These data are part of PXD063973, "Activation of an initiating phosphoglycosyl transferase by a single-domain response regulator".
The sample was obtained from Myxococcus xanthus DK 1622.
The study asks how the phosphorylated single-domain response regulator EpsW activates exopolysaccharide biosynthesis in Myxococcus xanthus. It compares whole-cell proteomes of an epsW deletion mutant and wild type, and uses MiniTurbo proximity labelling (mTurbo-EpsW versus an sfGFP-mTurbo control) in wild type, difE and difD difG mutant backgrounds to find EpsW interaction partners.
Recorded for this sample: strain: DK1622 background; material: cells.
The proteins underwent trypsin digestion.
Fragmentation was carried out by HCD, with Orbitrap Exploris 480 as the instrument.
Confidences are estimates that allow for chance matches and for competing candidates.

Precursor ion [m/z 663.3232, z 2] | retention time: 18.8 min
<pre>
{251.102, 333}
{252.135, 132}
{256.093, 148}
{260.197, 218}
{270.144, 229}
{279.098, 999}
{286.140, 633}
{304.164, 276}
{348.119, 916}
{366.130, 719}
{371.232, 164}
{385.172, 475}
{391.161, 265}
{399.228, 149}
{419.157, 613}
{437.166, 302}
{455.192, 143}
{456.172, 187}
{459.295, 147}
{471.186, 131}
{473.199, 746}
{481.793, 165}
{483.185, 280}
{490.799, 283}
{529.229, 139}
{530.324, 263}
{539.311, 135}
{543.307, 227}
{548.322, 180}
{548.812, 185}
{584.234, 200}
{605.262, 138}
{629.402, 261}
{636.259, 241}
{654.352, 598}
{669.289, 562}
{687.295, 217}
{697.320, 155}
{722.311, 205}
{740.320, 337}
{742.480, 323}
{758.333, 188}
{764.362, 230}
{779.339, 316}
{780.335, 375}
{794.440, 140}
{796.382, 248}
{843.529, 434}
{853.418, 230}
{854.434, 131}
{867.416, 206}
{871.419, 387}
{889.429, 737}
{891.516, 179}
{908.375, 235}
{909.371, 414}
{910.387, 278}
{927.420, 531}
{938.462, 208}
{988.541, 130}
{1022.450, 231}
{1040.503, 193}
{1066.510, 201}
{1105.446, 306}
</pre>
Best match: GDIIYKYPENN (high)
PTMs: none; Formula: C60H88N14O20; Calculated mass: 1324.6299 Da; Precursor mass error: +1.4 ppm; Share of listed intensity explained: 18%; Backbone bonds with an ion: 5 of 10; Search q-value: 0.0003; Protein: Antifreeze protein (MXAN_5582, Q1D0V2); Residues: 24-34; Organism: Myxococcus xanthus; Observed mass: 1324.632 Da; Termini: one end was not made by the enzyme
Ion assignments: b3 at 286.140; a4 at 371.232; b4 at 399.228; y4-18 at 455.192; y4-17 at 456.172; y4 at 473.199; y5 at 636.259; y6 at 764.362; y7-17 at 910.387; y7 at 927.420; y8 at 1040.503